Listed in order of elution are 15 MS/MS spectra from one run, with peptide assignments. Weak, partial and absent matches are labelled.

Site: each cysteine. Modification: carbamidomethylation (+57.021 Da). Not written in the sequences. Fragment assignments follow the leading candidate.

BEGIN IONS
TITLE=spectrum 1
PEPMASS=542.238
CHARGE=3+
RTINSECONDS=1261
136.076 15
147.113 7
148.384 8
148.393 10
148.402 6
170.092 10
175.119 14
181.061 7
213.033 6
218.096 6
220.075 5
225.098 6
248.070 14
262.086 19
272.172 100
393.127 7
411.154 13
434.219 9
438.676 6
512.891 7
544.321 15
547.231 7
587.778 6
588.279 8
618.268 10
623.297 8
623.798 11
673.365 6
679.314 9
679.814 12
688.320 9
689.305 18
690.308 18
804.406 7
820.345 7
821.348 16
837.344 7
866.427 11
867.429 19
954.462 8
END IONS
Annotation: 175.119 is y1 +R, 544.321 is y5, 673.365 is y6 +E, 804.406 is y7 +M, 225.098 is b2 +SH, 411.154 is b7++
Candidates, best first: {"SHCHSPDMEGLQAR": "90%"}
Chemical formula: C64H101N23O23S2
Likely also present: NM(ox)MAACDPR, charge 2, m/z 541.22; its peaks: 262.086 is b2, 272.172 is y2, 393.127 is b3, 547.231 is y4, 618.268 is y5, 689.305 is y6, 820.345 is y7

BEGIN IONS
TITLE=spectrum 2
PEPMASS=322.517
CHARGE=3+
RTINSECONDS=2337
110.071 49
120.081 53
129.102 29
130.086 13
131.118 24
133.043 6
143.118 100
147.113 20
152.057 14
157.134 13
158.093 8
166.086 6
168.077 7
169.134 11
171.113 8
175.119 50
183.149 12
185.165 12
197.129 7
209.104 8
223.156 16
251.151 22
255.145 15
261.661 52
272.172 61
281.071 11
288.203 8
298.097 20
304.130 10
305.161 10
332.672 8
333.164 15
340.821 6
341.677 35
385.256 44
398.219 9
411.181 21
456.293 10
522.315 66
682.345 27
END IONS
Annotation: 175.119 is y1 +R, 272.172 is y2 +P, 385.256 is y3 +L, 522.315 is y4 +H, 261.661 is y4++, 682.345 is y5 +C, 341.677 is y5++, 398.219 is y6++ +L, 171.113 is b2 +GL, 158.093 is y1-NH3, 255.145 is y2-NH3, 333.164 is y5-NH3++, 143.118 is a2, 223.156 is int. HL-CO, 251.151 is int. HL, 298.097 is int. CH, 411.181 is int. LCH, 110.071 is immonium H, 133.043 is immonium C(cam)
Candidates, best first: {"GLLCHLPR": "99%"}
Chemical formula: C42H72N14O10S

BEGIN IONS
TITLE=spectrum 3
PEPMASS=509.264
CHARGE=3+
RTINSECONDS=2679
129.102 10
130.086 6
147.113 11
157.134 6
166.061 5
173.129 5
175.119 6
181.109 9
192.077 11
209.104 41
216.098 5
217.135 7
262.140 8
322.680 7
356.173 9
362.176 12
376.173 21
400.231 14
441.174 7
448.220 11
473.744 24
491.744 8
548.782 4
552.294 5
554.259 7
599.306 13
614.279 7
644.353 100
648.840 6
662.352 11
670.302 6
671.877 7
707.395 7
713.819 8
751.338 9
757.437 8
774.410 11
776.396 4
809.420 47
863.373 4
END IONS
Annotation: 175.119 is y1 +R, 400.231 is y3 +PQ, 644.353 is y5 +PF, 322.680 is y5++, 757.437 is y6 +I, 548.782 is y9++ +DSH, 599.306 is y10++ +T, 648.840 is y11++ +V, 614.279 is b6-H2O, 751.338 is b7-H2O, 376.173 is b7-H2O++, 441.174 is int. TDSH
Candidates, best first: {"QTVTDSHIPFPQR": "99%"}
Chemical formula: C67H104N20O21

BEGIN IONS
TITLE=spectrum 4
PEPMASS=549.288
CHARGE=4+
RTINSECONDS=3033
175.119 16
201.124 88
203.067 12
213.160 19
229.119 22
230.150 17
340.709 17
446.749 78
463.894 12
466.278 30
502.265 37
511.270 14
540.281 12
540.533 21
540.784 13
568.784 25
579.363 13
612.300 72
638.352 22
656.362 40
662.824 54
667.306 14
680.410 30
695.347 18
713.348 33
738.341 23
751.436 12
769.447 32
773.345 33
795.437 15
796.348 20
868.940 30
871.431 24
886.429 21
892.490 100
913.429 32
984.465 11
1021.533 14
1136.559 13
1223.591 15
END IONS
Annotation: 175.119 is y1 +R, 466.278 is y3 +YK, 579.363 is y4 +L, 680.410 is y5 +T, 340.709 is y5++, 795.437 is y6 +D, 892.490 is y7 +P, 446.749 is y7++, 1021.533 is y8 +E, 511.270 is y8++, 1136.559 is y9 +D, 568.784 is y9++, 1223.591 is y10 +S, 612.300 is y10++, 662.824 is y11++ +T, 713.348 is y12++ +T, 868.940 is y15++ +PTI, 229.119 is b2 +DL, 656.362 is b6, 769.447 is b7 +I, 502.265 is y8-H2O++, 638.352 is b6-H2O, 751.436 is b7-H2O, 201.124 is a2, 203.067 is int. SD, 230.150 is int. TK
Candidates, best first: {"DLTKPTITTSDEPDTLYKR": "99%"}
Chemical formula: C95H156N24O35

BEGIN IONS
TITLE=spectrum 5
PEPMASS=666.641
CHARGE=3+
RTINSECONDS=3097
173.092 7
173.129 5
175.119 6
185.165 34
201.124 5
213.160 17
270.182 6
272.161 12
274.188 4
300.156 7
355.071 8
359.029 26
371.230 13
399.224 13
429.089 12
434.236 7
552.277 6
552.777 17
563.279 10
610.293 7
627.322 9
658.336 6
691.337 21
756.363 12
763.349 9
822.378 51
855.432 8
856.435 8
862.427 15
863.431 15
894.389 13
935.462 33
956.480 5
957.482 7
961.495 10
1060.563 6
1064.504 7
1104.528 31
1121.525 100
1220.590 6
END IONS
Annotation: 175.119 is y1 +R, 763.349 is y6, 201.124 is b2 +LS, 894.389 is b8, 1104.528 is b10 +PI, 173.129 is a2
Candidates, best first: {"LSDTADYQPIMSSYNHR": "90%"}
Chemical formula: C85H128N24O30S
Likely also present: LVGEIMQETGTR, charge 2, m/z 667.34; its peaks: 213.160 is b2, 270.182 is b3, 399.224 is b4, 434.236 is y4, 563.279 is y5, 691.337 is y6, 822.378 is y7, 935.462 is y8, 1064.504 is y9, 1121.525 is y10, 1220.590 is y11

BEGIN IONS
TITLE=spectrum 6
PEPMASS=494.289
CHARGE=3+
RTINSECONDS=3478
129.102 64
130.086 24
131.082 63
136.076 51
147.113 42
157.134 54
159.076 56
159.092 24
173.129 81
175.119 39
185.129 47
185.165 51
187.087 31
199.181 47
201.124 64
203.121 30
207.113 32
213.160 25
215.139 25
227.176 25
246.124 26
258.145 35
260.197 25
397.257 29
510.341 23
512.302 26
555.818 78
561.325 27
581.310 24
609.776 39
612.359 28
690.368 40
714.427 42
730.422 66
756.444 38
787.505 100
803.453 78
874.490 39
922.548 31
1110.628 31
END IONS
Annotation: 147.113 is y1 +K, 260.197 is y2 +L, 397.257 is y3 +H, 510.341 is y4 +L, 922.548 is y8, 512.302 is y9++ +T, 1110.628 is y10 +S, 555.818 is y10++, 612.359 is y11++ +L, 159.076 is b2 +SA, 258.145 is b3 +V, 129.102 is y1-H2O, 130.086 is y1-NH3, 131.082 is a2
Candidates, best first: {"SAVLSTGNQLLHLK": "99%"}
Chemical formula: C65H113N19O20

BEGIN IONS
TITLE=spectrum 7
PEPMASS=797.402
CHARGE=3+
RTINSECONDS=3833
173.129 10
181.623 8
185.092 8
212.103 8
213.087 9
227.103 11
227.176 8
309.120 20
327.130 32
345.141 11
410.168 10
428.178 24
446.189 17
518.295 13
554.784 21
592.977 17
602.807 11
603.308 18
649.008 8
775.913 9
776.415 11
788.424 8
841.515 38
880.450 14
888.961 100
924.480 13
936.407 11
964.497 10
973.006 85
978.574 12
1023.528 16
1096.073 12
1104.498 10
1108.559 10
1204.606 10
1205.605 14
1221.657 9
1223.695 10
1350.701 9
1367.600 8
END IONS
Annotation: 518.295 is y5, 841.515 is y8 +PLL, 978.574 is y9 +H, 1221.657 is y11 +NE, 1350.701 is y12 +E, 775.913 is y14++ +SL, 888.961 is y16++ +PE, 924.480 is y17++ +A, 973.006 is y18++ +P, 1023.528 is y19++ +T, 345.141 is b3 +ESQ, 446.189 is b4 +T, 880.450 is y16-NH3++, 964.497 is y18-NH3++, 327.130 is b3-H2O, 428.178 is b4-H2O, 227.103 is int. PE, 227.176 is int. LL, 776.415 is y14++ 13C
Candidates, best first: {"ESQTPAPESLENEHPLLSNLGK": "90%"}
Chemical formula: C102H164N28O38

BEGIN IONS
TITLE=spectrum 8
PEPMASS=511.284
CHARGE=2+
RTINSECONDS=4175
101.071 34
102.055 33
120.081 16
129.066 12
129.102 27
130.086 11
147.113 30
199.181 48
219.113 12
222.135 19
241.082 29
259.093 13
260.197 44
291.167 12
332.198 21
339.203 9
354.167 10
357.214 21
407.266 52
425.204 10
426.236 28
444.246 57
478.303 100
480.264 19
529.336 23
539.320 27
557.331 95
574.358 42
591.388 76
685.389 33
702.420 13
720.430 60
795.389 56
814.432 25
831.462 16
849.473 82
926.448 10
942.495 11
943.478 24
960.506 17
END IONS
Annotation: 147.113 is y1 +K, 291.167 is y3 +SG, 795.389 is y7, 129.102 is y1-H2O, 130.086 is y1-NH3, 199.181 is a2, 102.055 is immonium E, 120.081 is immonium F
Candidates, best first: {"LIDFLESGK": "90%"}
Chemical formula: C47H76N10O15
Likely also present: KVESLQEEIAFLK, charge 3, m/z 511.96; its peaks: 260.197 is y2, 357.214 is b3, 407.266 is y3, 444.246 is b4, 478.303 is y4, 557.331 is b5, 591.388 is y5, 685.389 is b6, 720.430 is y6, 814.432 is b7, 849.473 is y7, 943.478 is b8

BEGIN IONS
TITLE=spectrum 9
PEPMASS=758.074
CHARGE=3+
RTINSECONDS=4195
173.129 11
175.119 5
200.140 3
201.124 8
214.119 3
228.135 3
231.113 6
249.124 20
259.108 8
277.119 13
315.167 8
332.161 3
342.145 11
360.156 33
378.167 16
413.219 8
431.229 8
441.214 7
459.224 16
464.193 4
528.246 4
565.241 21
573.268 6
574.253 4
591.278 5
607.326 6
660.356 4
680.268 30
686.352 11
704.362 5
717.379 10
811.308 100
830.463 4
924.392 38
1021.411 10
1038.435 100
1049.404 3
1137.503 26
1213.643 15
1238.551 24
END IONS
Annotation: 660.356 is y6, 717.379 is y7 +G, 830.463 is y8 +L, 1213.643 is y12, 607.326 is y12++, 201.124 is b2 +TV, 173.129 is a2
Candidates, best first: {"TVTSGSIQSVVPASQLGPTVDTK": "60%"}
Likely also present: EFTVNIMDTCER, charge 2, m/z 757.84; its peaks: 175.119 is y1, 277.119 is b2, 378.167 is b3, 464.193 is y3, 565.241 is y4, 591.278 is b5, 680.268 is y5, 704.362 is b6, 811.308 is y6, 924.392 is y7, 1038.435 is y8, 1137.503 is y9, 1238.551 is y10

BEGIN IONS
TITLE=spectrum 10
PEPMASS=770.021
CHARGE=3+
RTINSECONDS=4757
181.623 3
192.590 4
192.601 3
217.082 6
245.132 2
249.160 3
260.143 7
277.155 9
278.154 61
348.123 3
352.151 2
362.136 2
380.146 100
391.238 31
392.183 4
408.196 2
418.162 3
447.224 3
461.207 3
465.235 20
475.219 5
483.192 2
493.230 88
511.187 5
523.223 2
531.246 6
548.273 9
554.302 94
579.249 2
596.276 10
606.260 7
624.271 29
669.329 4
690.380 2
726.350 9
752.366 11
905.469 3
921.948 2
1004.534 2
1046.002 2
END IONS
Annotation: 1046.002 is y19++
Candidates, best first: {"GCGSTTEVTTSLHDMVDQLEK": "60%"}

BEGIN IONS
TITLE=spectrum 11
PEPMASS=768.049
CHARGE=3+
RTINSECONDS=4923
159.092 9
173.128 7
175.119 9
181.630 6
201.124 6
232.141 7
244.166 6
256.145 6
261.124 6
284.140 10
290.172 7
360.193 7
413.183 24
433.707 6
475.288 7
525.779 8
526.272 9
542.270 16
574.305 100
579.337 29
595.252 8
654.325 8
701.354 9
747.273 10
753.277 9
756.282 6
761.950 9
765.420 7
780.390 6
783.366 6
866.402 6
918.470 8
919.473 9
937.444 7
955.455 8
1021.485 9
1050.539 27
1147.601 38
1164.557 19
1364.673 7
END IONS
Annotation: 175.119 is y1 +R, 232.141 is y2 +G, 579.337 is y5 +PHL, 290.172 is y5++, 765.420 is y6 +W, 525.779 is y9++ +PST, 1147.601 is y10 +P, 574.305 is y10++, 701.354 is y18+++, 780.390 is y14-NH3++, 595.252 is b5-H2O, 256.145 is int. PW-CO, 284.140 is int. PW, 413.183 is int. PWE, 654.325 is int. PWEIQ, 783.366 is int. PWEIQE, 159.092 is immonium W
Candidates, best first: {"EAPWEIQETAPPSTWPHLGR": "90%"}
Chemical formula: C105H152N28O31

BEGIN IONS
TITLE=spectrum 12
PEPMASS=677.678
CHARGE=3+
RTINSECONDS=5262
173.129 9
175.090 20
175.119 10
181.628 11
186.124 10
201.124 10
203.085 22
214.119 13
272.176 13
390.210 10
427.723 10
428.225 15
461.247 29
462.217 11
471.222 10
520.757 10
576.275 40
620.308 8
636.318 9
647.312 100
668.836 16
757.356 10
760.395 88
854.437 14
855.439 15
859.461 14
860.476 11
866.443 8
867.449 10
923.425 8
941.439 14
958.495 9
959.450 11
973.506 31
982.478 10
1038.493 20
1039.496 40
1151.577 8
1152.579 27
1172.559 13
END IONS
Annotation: 175.119 is y1 +R, 390.210 is y3 +SQ, 461.247 is y4 +A, 576.275 is y5 +D, 647.312 is y6 +A, 760.395 is y7 +L, 859.461 is y8 +V, 973.506 is y9 +N, 428.225 is b3 +WLQ, 757.356 is b6 +EAE, 959.450 is b8 +TT, 1172.559 is b10 +VN, 941.439 is b8-H2O, 272.176 is a2, 173.129 is int. TV-CO, 186.124 is int. VN-CO, 201.124 is int. TV, 214.119 is int. VN
Candidates, best first: {"WLQEAETTVNVLADASQR": "99%"}
Chemical formula: C87H139N25O31

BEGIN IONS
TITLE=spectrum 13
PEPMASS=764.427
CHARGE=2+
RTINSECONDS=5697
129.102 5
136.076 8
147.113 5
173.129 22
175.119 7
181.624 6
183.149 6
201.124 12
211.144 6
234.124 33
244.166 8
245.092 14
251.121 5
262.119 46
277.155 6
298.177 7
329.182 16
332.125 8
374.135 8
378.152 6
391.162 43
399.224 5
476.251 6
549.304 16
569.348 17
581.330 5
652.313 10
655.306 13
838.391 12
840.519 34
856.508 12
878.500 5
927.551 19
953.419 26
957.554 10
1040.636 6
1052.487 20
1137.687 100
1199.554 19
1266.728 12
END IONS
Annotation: 147.113 is y1 +K, 840.519 is y8, 927.551 is y9 +S, 1040.636 is y10 +L, 1137.687 is y11 +P, 569.348 is y11++, 1266.728 is y12 +E, 262.119 is b2 +NF, 391.162 is b3 +E, 129.102 is y1-H2O, 245.092 is b2-NH3, 374.135 is b3-NH3, 234.124 is a2, 173.129 is int. LS-CO, 183.149 is int. PL-CO, 201.124 is int. LS, 211.144 is int. PL, 298.177 is int. PLS, 581.330 is int. PEVLAA
Candidates, best first: {"NFEPLSPEVLAALK": "90%"}
Chemical formula: C71H114N16O21

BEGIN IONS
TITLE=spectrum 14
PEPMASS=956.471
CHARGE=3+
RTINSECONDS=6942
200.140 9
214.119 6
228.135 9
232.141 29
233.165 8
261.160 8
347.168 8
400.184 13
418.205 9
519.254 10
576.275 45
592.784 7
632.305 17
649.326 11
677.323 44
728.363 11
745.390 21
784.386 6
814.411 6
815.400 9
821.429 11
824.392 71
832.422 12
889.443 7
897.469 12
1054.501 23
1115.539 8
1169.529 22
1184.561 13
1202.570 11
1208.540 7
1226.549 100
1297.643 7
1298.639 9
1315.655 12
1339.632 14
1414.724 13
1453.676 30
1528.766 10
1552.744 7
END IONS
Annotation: 232.141 is y2 +GR, 347.168 is y3 +D, 418.205 is y4 +A, 519.254 is y5 +T, 576.275 is y6 +G, 677.323 is y7 +T, 824.392 is y8 +F, 1054.501 is y10 +VM, 1169.529 is y11 +D, 1226.549 is y12 +G, 1339.632 is y13 +I, 1453.676 is y14 +N, 1552.744 is y15 +V, 261.160 is b2 +LF, 632.305 is b5 +ENQ, 745.390 is b6 +L, 832.422 is b7 +S, 889.443 is b8 +G, 1115.539 is b10 +PE, 1202.570 is b11 +S, 1315.655 is b12 +L, 1414.724 is b13 +V, 1528.766 is b14 +N, 1208.540 is y12-H2O, 728.363 is b6-NH3, 814.411 is b7-H2O, 815.400 is b7-NH3, 1184.561 is b11-H2O, 1297.643 is b12-H2O, 1298.639 is b12-NH3, 233.165 is a2, 200.140 is int. NI-CO, 214.119 is int. VN, 228.135 is int. NI, 400.184 is int. NIGD
Candidates, best first: {"LFENQLSGPESLVNIGDVMFTGTADGR": "99%"}
Chemical formula: C124H195N33O43S

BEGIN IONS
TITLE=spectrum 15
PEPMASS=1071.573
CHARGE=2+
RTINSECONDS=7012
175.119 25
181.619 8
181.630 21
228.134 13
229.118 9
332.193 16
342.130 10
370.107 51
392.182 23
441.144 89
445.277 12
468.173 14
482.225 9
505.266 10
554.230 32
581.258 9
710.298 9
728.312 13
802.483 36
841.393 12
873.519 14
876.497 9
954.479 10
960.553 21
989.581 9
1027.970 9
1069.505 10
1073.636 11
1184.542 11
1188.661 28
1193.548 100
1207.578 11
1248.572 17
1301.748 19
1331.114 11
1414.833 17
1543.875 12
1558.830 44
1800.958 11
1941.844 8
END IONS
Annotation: 332.193 is y3 +QGK, 445.277 is y4 +I, 802.483 is y7 +PFL, 873.519 is y8 +A, 960.553 is y9 +S, 1073.636 is y10 +L, 1188.661 is y11 +D, 1301.748 is y12 +L, 1414.833 is y13 +L, 1543.875 is y14 +E, 728.312 is b7, 841.393 is b8 +L, 954.479 is b9 +L, 1069.505 is b10 +D, 468.173 is b5-H2O, 581.258 is b6-H2O, 710.298 is b7-H2O, 342.130 is int. PED
Candidates, best first: {"SGPEDLELLDLSAPFLIQGK": "99%"}
Chemical formula: C97H156N22O32

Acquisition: The analysed material came from Cricetulus griseus. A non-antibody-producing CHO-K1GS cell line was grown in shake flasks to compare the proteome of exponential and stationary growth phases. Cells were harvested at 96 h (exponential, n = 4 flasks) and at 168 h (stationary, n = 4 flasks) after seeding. Conditions of this sample: strain: CHO-K1GS (non-antibody producing); material: cell pellet; medium: CD FortiCHO with 4 mM L-glutamine; treatment: cycloheximide before harvest; dose: 100 µg/ml for 5 min; time: 96 h (exponential phase). The sample was digested using trypsin. MS instrument: Orbitrap Eclipse | fragmentation: HCD.